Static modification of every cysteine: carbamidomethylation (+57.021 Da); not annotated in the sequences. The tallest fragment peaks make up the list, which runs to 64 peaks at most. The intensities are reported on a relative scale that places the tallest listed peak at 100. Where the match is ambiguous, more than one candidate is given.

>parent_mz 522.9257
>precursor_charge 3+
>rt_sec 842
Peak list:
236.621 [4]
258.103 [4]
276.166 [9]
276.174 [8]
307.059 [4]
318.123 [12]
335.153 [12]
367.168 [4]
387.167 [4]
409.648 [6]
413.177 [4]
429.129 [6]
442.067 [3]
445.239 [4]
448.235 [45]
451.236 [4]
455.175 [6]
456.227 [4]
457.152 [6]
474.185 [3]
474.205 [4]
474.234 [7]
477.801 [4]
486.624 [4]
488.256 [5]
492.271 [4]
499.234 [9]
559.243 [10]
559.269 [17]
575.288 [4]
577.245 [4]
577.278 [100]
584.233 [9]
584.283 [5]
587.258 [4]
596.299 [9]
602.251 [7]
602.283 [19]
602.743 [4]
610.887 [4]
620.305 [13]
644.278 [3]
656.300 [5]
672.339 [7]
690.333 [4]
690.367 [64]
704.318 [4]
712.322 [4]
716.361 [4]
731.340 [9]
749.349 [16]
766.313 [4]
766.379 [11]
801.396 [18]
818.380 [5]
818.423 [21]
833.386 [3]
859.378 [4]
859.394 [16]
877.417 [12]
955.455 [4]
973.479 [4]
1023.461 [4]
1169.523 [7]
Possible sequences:
1. FKSQEEQLELCR	almost certain, 99%
Modifications: only the fixed ones
Calculated mass: 1565.7508 Da
Matched intensity: 64%
Bond coverage: 7 of 11
Peak identities:
276.17 b2
318.12 y2-NH3
335.15 y2
448.24 y3
474.19 int(SQEE)
474.23 y7++
559.27 y4-H2O
577.28 y4
602.28 b5-H2O
620.31 b5
672.34 y5-H2O
690.37 y5
731.34 b6-H2O
749.35 b6
801.40 y6-NH3
818.42 y6
859.39 b7-H2O
877.42 b7
973.48 b8-NH3

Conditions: The digest was prepared with trypsin. Mass spectrometer used: timsTOF Pro.